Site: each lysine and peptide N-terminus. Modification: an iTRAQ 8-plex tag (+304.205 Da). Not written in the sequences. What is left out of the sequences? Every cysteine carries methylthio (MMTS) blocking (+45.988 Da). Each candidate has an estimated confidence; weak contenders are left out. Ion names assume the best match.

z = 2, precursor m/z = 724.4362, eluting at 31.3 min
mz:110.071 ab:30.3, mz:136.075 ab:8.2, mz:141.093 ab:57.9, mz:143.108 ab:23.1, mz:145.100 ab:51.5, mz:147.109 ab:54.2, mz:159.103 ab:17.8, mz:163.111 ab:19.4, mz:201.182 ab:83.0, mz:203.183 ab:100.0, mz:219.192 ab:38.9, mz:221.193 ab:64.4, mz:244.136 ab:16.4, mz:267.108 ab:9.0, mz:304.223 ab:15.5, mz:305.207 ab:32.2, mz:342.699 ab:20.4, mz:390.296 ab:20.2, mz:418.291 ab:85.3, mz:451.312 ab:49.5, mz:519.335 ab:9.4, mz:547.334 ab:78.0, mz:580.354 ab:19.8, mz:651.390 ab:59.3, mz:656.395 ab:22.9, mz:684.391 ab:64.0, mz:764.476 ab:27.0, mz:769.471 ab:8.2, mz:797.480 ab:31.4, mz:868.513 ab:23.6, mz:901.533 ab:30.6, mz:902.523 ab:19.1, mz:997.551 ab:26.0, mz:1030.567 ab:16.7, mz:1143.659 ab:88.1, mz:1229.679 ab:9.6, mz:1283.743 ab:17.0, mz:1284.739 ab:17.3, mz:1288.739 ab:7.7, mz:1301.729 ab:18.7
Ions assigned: 451.312 -> y1; 580.354 -> y2; 651.390 -> y3; 764.476 -> y4; 901.533 -> y5; 1030.567 -> y6; 418.291 -> b1; 547.334 -> b2; 684.391 -> b3; 797.480 -> b4; 868.513 -> b5; 997.551 -> b6; 390.296 -> a1; 519.335 -> a2; 656.395 -> a3; 267.108 -> int(EH); 110.071 -> immonium H; 305.207 -> whole tag
Putative peptide: LEHLAEK (confidence 0.99)
Calculated mass: 1446.8656 Da
Intensity explained: 46%
Bonds covered: 6 of 6
Source protein: Alpha-actinin, sarcomeric (Actn, A0A0V1IG43)
Position in protein: 519-525
Organism: Trichinella pseudospiralis
Measured neutral mass: 1446.858 Da

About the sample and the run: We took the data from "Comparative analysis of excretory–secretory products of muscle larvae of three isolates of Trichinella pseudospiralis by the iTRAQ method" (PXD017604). Source organism: Trichinella pseudospiralis. Conditions of this sample: material: excretory-secretory products of muscle larvae; time: muscle larva stage; isolates mixed: USA, Australia, Russia (2 channels each). Proteolysis: trypsin. Run on Q Exactive.